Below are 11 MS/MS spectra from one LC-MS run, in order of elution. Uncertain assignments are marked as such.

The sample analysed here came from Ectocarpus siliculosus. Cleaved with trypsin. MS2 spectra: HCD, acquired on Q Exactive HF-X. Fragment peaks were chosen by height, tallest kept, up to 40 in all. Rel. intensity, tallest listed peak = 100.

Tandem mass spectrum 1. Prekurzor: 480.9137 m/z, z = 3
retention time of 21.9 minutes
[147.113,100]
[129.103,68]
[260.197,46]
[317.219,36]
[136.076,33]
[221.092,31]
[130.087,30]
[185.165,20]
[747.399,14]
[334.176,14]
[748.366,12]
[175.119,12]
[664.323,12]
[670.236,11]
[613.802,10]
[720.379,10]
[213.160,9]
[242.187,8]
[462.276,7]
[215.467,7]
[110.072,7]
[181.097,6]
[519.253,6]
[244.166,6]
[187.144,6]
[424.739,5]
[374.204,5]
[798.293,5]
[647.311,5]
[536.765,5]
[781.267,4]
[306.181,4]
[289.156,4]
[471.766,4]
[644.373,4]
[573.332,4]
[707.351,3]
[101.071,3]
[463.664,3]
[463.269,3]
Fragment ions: 175.119 y1 +R; 707.351 y5; 536.765 y8++ +HEV; 613.802 y10++ +GP; 664.323 y11++ +T; 187.144 a2; 244.166 a3; 110.072 imm. H
Best candidate: LTGPHEVTC[+57.0215]EK[+14.0157]R
Conf.: very low, 25%
Could also be: LTGPHEVTC[+57.0215]E[+14.0157]KR (very low, 10%)
Measured neutral mass: 1439.719 Da

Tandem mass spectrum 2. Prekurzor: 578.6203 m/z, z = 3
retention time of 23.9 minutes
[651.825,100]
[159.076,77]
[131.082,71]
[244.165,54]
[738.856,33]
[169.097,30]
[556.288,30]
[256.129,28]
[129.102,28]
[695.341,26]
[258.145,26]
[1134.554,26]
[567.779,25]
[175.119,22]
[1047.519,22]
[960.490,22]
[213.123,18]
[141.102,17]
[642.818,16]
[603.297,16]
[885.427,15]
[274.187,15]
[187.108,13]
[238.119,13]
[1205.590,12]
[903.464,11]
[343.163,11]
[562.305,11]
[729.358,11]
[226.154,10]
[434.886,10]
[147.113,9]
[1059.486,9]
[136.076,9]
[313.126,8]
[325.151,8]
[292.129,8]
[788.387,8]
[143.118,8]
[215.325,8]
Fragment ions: 147.113 y1 +K; 244.165 y2 +P; 903.464 y8; 960.490 y9 +G; 1047.519 y10 +S; 1134.554 y11 +S; 567.779 y11++; 1205.590 y12 +A; 603.297 y12++; 651.825 y13++ +P; 695.341 y14++ +S; 738.856 y15++ +S; 788.387 y16++ +V; 159.076 b2 +SA; 258.145 b3 +V; 129.102 y1-H2O; 226.154 y2-H2O; 556.288 y4-H2O; 642.818 y13-H2O++; 131.082 a2; 141.102 PA-CO internal; 169.097 PA internal; 187.108 VS internal; 238.119 SPA-H2O internal; 256.129 SPA internal; 343.163 SSPA internal
Best candidate: SAVSSPASSGGGSKW[+15.9949]QPK
Conf.: moderate, 70%
Could also be: none
Measured neutral mass: 1732.839 Da

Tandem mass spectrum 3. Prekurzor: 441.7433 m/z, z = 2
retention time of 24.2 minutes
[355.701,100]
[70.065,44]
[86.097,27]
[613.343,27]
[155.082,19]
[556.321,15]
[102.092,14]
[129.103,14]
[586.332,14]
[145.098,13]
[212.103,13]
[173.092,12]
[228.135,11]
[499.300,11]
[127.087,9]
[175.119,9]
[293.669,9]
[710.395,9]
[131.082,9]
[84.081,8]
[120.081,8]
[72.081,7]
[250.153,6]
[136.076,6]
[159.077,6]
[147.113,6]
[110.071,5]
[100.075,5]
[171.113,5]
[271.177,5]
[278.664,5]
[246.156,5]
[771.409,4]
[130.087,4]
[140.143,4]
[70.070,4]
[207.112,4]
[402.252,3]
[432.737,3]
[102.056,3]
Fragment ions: 246.156 y2 +GR[+14.0157]; 499.300 y5 +PGV; 250.153 y5++; 556.321 y6 +G; 278.664 y6++; 613.343 y7 +G; 710.395 y8 +P; 355.701 y8++; 173.092 b2 +AT; 155.082 b2-H2O; 145.098 a2; 432.737 precursor-H2O++; 212.103 PGG internal; 70.065 imm. P; 72.081 imm. V
Best candidate: ATPGGPGVGR[+14.0157]
Conf.: low, 55%
Could also be: none
Measured neutral mass: 881.472 Da

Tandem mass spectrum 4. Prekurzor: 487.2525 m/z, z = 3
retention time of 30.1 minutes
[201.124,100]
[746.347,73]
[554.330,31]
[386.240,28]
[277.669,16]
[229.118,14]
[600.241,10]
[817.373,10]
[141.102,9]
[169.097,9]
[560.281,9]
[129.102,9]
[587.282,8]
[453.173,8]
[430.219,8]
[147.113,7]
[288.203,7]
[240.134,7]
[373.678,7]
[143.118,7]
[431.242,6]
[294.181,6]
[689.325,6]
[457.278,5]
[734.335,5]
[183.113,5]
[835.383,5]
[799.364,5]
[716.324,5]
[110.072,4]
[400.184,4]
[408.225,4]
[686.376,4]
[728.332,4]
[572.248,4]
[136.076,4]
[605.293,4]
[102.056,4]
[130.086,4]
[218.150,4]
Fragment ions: 147.113 y1 +K; 218.150 y2 +A; 386.240 y4 +PA; 457.278 y5 +A; 554.330 y6 +P; 277.669 y6++; 605.293 b5; 734.335 b6 +E; 835.383 b7 +T; 129.102 y1-H2O; 130.086 y1-NH3; 201.124 y2-NH3; 587.282 b5-H2O; 716.324 b6-H2O; 817.373 b7-H2O; 102.056 a1; 141.102 AP-CO internal; 169.097 AP internal; 240.134 APA internal; 408.225 PAPAA internal
Best candidate: EFK[+14.0157]ADETAPAPAAK
Conf.: low, 40%
Could also be: EFKAD[+14.0157]ETAPAPAAK (very low, 30%); E[+14.0157]FKADETAPAPAAK (very low, 20%)
Measured neutral mass: 1458.736 Da

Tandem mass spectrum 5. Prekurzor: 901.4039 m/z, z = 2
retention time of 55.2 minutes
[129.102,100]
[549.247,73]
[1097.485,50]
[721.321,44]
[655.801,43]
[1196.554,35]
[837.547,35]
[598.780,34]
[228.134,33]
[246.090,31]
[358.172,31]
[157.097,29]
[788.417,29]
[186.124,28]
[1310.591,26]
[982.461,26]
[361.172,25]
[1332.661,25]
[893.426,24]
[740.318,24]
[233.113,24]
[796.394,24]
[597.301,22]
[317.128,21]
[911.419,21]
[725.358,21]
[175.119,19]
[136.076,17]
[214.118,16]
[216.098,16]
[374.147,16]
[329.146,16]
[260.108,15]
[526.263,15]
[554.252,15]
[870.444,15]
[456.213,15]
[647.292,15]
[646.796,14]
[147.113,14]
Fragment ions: 233.113 y2 +VD; 361.172 y4 +AG; 358.172 b4; 526.263 b6 +PA; 597.301 b7 +A; 725.358 b9 +GA; 796.394 b10 +A; 911.419 b11 +D; 456.213 b11++; 982.461 b12 +A; 1097.485 b13 +D; 549.247 b13++; 1196.554 b14 +V; 598.780 b14++; 1310.591 b15 +N; 655.801 b15++; 721.321 b16++ +M; 646.796 b15-H2O++; 647.292 b15-NH3++; 129.102 GV-CO internal; 157.097 GV internal; 186.124 GK internal; 214.118 VN internal; 228.134 AGV internal; 246.090 NM internal; 260.108 MAG internal; 317.128 NMA internal; 329.146 DVN internal; 374.147 NMAG internal
Best candidate: N[+0.9840]GGKPAAGAADADVNMAGVD
Conf.: high, 95%
Could also be: none
Modifications: deamidation on N1
Precursor error: -0.9 ppm
Cleavages seen: 12 of 19
Measured neutral mass: 1800.793 Da

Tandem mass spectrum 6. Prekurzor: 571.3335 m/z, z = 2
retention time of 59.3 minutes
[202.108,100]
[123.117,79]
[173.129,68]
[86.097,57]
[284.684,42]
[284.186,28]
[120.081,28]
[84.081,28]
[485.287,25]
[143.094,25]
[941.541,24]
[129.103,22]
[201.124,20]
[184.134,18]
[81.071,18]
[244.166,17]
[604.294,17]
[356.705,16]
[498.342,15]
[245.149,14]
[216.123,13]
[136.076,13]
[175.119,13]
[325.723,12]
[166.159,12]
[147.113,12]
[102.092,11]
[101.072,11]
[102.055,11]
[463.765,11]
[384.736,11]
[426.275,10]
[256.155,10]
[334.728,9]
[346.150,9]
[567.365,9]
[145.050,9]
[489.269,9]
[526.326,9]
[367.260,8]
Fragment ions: 175.119 y1 +R; 498.342 y4 +PLI; 941.541 y8; 201.124 b2 +TV; 173.129 a2; 86.097 imm. L/I; 101.072 imm. Q
Best candidate: TVSDQLPLIR
Conf.: low, 45%
Could also be: none
Measured neutral mass: 1140.652 Da

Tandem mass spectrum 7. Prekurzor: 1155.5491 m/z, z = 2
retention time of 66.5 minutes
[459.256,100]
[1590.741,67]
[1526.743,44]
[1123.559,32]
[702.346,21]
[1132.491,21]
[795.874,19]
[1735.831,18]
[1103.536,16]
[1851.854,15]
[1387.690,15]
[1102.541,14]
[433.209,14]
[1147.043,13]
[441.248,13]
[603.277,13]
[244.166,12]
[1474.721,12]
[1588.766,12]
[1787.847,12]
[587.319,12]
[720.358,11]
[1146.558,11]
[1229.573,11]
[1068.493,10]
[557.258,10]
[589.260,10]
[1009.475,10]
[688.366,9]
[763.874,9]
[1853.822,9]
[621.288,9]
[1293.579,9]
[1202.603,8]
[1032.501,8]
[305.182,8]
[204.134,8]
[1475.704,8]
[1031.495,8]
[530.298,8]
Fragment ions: 204.134 y2 +GK; 305.182 y3 +T; 459.256 y5 +PG; 530.298 y6 +A; 587.319 y7 +G; 688.366 y8 +T; 1009.475 y10 +C[+71.0371]F; 1293.579 y12 +HM[+15.9949]; 1590.741 y15 +PSL; 795.874 y15++; 433.209 b4; 621.288 b6 +TS; 720.358 b7 +V; 1851.854 b17; 441.248 y5-H2O; 1229.573 y12-CH4SO; 1526.743 y15-CH4SO; 763.874 y15-CH4SO++; 603.277 b6-H2O; 702.346 b7-H2O; 1787.847 b17-CH4SO; 1146.558 precursor-H2O++; 1147.043 precursor-NH3++
Best candidate: LGFDTSVPSLHM[+15.9949]C[+71.0371]FTGAPGTGK
Conf.: moderate, 70%
Could also be: none
Measured neutral mass: 2309.084 Da

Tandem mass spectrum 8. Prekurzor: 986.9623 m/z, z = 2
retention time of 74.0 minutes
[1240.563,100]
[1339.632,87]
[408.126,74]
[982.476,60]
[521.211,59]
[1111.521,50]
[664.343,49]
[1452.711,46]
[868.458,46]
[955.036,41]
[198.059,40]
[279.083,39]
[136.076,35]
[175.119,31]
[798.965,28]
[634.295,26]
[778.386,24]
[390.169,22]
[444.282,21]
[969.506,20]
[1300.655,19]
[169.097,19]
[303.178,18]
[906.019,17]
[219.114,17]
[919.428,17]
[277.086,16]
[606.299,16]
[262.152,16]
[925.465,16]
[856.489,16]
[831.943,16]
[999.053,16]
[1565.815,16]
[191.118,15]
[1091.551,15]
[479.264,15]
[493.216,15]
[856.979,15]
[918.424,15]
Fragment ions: 175.119 y1 +R; 303.178 y3 +GA; 664.343 y6 +PTY; 778.386 y7 +N; 982.476 y9 +GF; 1111.521 y10 +E; 1240.563 y11 +E; 1339.632 y12 +V; 1452.711 y13 +L; 279.083 b2 +MM[+15.9949]; 408.126 b3 +E; 521.211 b4 +L; 634.295 b5 +L; 493.216 a4; 606.299 a5; 277.086 M[+15.9949]E internal; 390.169 M[+15.9949]EL internal; 136.076 imm. Y
Best candidate: MM[+15.9949]ELLVEEGFNPTYGAR
Conf.: low, 50%
Could also be: M[+15.9949]MELLVEEGFNPTYGAR (low, 50%)
Measured neutral mass: 1971.910 Da

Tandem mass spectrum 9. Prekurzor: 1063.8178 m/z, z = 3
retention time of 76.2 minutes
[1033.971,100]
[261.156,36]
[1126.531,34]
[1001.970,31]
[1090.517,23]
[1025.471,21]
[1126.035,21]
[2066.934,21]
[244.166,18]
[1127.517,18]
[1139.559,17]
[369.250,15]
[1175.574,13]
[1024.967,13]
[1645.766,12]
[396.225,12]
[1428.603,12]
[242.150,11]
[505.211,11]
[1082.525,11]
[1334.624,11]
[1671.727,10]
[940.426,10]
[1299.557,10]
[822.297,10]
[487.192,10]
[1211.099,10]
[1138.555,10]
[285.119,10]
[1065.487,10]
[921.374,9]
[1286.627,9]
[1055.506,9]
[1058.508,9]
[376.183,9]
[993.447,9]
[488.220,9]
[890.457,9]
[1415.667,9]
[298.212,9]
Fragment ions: 261.156 y2 +NK; 376.183 y3 +N[+0.9840]; 1127.517 y9; 1299.557 y11 +GD; 1428.603 y12 +E; 1671.727 y15 +SGV; 2066.934 y19; 1033.971 y19++; 1090.517 y20++ +L; 1126.035 y21++ +A; 1175.574 y22++ +V; 1211.099 y23++ +A; 1415.667 y26++ +YDM; 1001.970 y19-CH4SO++; 1024.967 y19-H2O++; 1025.471 y19-NH3++; 285.119 b4-H2O; 505.211 b6-H2O; 822.297 b9-H2O; 921.374 b10-H2O; 1645.766 b18-NH3; 1334.624 b27-NH3++; 242.150 LQ internal; 396.225 PGLQ internal; 1126.531 y21++ M+1
Best candidate: GGSTGYDMAVALPGLQSGVEGDAEM[+15.9949]FKEN[+0.9840]NK
Conf.: moderate, 80%
Could also be: GGSTGYDMAVALPGLQSGVEGDAEM[+15.9949]FKENN[+0.9840]K (very low, 10%)
Measured neutral mass: 3188.432 Da

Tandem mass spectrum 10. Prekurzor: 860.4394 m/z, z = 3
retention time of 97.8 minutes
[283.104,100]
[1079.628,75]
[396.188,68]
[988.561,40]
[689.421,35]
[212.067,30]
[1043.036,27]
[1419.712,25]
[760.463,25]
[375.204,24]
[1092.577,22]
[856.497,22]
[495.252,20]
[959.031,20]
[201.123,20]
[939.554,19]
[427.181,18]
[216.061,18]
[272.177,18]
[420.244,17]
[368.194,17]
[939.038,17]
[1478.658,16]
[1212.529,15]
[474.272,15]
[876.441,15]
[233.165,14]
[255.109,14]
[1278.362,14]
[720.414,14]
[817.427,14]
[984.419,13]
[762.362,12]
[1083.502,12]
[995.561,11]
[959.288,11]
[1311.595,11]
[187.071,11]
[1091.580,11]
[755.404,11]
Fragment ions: 420.244 y4; 689.421 y7 +GLV; 760.463 y8 +A; 988.561 y10 +DL; 1043.036 y20++; 1092.577 y21++ +V; 212.067 b2 +N[-17.0265]N; 283.104 b3 +A; 396.188 b4 +I; 495.252 b5 +V; 1478.658 b14; 856.497 y9-NH3; 255.109 a3; 368.194 a4
Best candidate: N[-17.0265]NAIVGNIGHFDNEIDLAGLVATTK
Conf.: very low, 20%
Could also be: NN[-17.0265]AIVGNIGHFDNEIDLAGLVATTK (very low, 20%)
Measured neutral mass: 2578.296 Da

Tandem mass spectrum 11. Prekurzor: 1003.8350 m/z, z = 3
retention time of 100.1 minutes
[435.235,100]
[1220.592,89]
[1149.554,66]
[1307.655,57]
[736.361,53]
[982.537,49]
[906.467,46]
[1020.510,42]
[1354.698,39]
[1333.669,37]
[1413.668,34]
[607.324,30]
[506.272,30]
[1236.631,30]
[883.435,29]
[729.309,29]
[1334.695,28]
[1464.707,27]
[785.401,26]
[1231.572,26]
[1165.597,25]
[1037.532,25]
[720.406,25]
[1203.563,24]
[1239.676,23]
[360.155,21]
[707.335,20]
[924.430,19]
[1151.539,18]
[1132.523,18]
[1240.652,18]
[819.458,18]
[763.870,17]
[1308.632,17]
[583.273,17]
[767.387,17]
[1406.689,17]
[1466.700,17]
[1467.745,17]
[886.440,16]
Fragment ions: 435.235 y3 +PYR; 506.272 y4 +A; 607.324 y5 +T; 736.361 y6 +E; 906.467 y8 +GI; 1020.510 y9 +N; 1149.554 y10 +E; 1220.592 y11 +A; 1333.669 y12 +I; 1464.707 y13 +M; 785.401 b7; 1231.572 b11; 1132.523 y10-NH3; 1203.563 y11-NH3; 767.387 b7-H2O; 1413.668 b13-H2O
Best candidate: LLDQDTVTSEELSLMIAENGIETAPYR with an M+1 precursor
Conf.: very high, 99%
Could also be: none
Modifications: none
Cleavages seen: 12 of 26
Measured neutral mass: 3008.483 Da (M+1 peak)